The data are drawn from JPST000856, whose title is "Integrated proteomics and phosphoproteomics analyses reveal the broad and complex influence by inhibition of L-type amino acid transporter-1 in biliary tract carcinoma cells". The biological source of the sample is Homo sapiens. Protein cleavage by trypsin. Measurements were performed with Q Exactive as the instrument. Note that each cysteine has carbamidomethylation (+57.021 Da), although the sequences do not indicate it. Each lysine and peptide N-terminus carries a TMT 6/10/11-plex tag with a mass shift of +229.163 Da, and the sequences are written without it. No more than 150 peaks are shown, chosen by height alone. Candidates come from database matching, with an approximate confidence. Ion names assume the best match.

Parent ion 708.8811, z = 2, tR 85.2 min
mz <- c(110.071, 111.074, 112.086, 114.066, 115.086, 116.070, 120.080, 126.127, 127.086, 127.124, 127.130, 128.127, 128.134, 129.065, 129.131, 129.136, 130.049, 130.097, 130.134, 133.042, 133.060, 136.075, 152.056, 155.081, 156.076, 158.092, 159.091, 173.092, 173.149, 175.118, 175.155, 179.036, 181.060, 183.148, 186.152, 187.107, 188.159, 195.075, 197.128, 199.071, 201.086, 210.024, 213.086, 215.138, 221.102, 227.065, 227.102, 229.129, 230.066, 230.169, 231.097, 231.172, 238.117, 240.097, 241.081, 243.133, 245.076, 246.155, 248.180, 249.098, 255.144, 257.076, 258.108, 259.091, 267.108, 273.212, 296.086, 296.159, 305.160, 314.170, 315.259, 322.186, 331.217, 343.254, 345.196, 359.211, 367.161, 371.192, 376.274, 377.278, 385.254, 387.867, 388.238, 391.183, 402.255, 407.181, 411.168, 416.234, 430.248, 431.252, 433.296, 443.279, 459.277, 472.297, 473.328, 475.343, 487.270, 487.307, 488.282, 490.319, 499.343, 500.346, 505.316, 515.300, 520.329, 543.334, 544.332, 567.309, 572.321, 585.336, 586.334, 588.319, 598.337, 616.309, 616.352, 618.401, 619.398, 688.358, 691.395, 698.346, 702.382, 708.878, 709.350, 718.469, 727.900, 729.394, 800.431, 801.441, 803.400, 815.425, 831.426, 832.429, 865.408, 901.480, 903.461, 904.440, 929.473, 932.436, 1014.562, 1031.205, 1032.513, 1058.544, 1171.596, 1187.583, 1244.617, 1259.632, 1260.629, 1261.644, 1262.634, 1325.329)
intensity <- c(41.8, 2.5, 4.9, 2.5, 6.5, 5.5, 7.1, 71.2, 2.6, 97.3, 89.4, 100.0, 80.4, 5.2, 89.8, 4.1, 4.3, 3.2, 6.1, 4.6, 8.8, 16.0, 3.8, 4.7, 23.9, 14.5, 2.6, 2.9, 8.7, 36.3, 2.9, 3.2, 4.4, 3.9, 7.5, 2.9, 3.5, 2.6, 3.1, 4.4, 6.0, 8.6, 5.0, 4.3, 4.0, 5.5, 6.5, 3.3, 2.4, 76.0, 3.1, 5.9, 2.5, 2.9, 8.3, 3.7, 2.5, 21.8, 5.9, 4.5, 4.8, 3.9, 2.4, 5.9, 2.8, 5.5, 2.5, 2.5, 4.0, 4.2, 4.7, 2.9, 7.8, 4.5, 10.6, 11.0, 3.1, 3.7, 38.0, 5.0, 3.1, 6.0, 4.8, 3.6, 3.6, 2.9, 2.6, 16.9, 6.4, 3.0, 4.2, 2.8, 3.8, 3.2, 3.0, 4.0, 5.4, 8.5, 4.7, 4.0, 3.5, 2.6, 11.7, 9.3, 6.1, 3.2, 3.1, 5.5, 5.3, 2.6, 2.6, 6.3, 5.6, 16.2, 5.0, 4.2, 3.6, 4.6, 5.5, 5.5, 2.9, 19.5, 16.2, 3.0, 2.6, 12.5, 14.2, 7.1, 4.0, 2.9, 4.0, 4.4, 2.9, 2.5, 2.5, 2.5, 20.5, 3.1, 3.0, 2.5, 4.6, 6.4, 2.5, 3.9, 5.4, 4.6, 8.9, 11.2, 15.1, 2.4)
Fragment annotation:
- immonium R-NH3, 112.09
- reporter ion, 126.13
- reporter ion, 127.12
- reporter ion, 127.13
- reporter ion, 128.13
- reporter ion, 128.13
- reporter ion, 129.13
- reporter ion, 129.14
- reporter ion, 130.13
- y1-NH3, 158.09
- y1, 175.12
- y2-NH3, 229.13
- whole tag, 230.17
- whole tag iso1, 231.17
- y2, 246.16
- Q[Deamidated]LA internal, 314.17
- a1, 331.22
- b1, 359.21
- QQ[Deamidated]L internal, 371.19
- a2, 459.28
- b2, 487.27
- y4, 488.28
- a3, 588.32
- b3, 616.31
- y6, 688.36
- precursor^2, 708.88
- b4, 729.39
- b5, 800.43
- b5 iso1, 801.44
- a6, 901.48
- b6, 929.47
- y9, 1058.54
- b8, 1171.60
Plausible peptides:
* EQQ[Deamidated]LAEIEAR (probable, 95%)
Elemental formula: C57[13C]4H102N15[15N]O22
Calculated monoisotopic mass: 1415.7459 Da
Precursor mass error: +1.2 ppm
Bond coverage: 8 of 9
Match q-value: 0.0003
Neutral mass: 1415.748 Da
Residues the ladder does not order: I7-E8